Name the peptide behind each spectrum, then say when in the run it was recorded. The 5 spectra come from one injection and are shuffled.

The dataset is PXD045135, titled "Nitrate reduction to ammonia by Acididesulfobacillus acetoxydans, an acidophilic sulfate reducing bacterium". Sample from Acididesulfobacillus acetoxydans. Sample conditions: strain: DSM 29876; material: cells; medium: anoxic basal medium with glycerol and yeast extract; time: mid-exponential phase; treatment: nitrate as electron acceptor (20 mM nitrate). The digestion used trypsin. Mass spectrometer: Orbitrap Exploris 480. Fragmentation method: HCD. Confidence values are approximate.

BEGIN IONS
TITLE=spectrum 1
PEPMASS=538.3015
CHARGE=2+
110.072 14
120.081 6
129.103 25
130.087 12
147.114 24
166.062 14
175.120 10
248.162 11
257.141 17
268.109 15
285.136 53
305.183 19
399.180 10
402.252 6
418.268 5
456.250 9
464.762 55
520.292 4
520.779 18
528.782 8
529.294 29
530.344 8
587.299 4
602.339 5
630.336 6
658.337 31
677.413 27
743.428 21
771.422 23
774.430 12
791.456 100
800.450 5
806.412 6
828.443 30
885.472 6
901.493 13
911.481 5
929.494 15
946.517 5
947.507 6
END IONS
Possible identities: {"LREGMAIGTK": 0.99}
Peak assignments:
y1-H2O+: 129.103
y1-NH3+: 130.087
y1+: 147.114
y2+: 248.162
y3+: 305.183
y4+: 418.268
precursor-H2O++: 529.294
b5+: 587.299
y6-H2O+: 602.339
b6+: 658.337
a7+: 743.428
b7+: 771.422
a8+: 800.450
y8+: 806.412
b8+: 828.443
a9+: 901.493
b9-H2O+: 911.481
b9+: 929.494
Further peaks fit a co-eluting peptide: FHNFKVQR [z=2] - y1+ 175.120, b2+ 285.136, b3+ 399.180, y4+ 530.344, y5+ 677.413, y6+ 791.456
Recorded at 9.6 min

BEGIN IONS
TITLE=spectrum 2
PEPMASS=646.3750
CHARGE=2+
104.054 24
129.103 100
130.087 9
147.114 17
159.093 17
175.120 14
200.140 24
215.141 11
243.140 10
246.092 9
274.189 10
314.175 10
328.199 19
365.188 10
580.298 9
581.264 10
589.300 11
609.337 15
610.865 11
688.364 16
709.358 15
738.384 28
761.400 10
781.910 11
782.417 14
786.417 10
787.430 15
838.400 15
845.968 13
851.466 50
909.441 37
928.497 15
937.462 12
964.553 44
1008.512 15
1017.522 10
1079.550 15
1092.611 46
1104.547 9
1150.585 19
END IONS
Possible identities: {"AKQILETVFSR": 0.99}
Peak assignments:
y1+: 175.120
b2+: 200.140
b3+: 328.199
y5+: 609.337
y10++: 610.865
y6+: 738.384
y7+: 851.466
y8+: 964.553
y9+: 1092.611
Further peaks fit a co-eluting peptide: MNKAELVAAVAEKTDMSK [z=3] - y1+ 147.114, b2+ 246.092, y3+ 365.188, y5+ 581.264, y6+ 709.358, b7+ 786.417, y7+ 838.400, y8+ 909.441, b9+ 928.497, y9+ 1008.512, y10+ 1079.550, y11+ 1150.585
Recorded at 24.0 min

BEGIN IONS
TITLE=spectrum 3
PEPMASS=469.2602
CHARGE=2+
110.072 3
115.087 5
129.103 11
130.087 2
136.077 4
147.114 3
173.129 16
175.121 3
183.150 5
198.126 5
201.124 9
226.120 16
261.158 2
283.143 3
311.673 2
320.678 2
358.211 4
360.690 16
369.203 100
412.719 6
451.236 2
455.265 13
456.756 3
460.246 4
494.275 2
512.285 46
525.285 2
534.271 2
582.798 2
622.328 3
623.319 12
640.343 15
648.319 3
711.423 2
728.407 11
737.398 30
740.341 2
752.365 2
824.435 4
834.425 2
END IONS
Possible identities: {"LSPQGPPGGK": 0.99}
Peak assignments:
y1-H2O+: 129.103
y1-NH3+: 130.087
y1+: 147.114
a2+: 173.129
int. PQ-CO: 198.126
b2+: 201.124
int. PQ: 226.120
y3+: 261.158
int. PQG: 283.143
y7++: 320.678
y4+: 358.211
y8-NH3++: 360.690
y8++: 369.203
y9++: 412.719
y5+: 455.265
y6+: 512.285
int. PQGPPG: 534.271
y7-NH3+: 623.319
y7+: 640.343
y8+: 737.398
y9+: 824.435
Recorded at 6.6 min

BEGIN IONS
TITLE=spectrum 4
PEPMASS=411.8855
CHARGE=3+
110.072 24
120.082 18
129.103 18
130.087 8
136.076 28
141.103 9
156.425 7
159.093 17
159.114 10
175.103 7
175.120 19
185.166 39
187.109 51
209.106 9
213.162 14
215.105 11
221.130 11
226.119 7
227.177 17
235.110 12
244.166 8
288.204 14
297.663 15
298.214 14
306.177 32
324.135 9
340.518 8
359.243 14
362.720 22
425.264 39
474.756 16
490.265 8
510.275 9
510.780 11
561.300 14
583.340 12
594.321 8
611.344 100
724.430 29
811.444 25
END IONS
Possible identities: {"DVAHDLSHALR": 0.99}
Peak assignments:
immonium H: 110.072
y1+: 175.120
a2+: 187.109
b2+: 215.105
y2+: 288.204
y9+++: 340.518
y3+: 359.243
y8++: 474.756
y9++: 510.275
y9++ M+1: 510.780
y5+: 583.340
y7+: 811.444
Recorded at 19.9 min

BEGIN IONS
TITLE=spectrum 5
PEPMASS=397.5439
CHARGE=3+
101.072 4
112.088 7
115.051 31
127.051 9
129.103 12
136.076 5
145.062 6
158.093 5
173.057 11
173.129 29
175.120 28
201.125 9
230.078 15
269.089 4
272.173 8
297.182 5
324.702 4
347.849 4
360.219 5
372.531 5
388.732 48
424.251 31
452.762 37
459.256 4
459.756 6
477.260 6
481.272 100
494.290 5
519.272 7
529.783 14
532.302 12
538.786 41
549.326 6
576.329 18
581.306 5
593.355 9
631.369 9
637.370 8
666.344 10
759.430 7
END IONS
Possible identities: {"GGDGGAGAVAFRR": 0.99}
Peak assignments:
immonium R-NH3: 112.088
b2+: 115.051
int. GD-CO: 145.062
y1-NH3+: 158.093
int. GD: 173.057
y1+: 175.120
b3+: 230.078
b4-H2O+: 269.089
y5++: 324.702
y6++: 360.219
y7++: 388.732
y8++: 424.251
y9++: 452.762
y10++: 481.272
y11-H2O++: 529.783
y4-NH3+: 532.302
y11++: 538.786
y4+: 549.326
y5-NH3+: 631.369
y7-NH3+: 759.430
Recorded at 9.8 min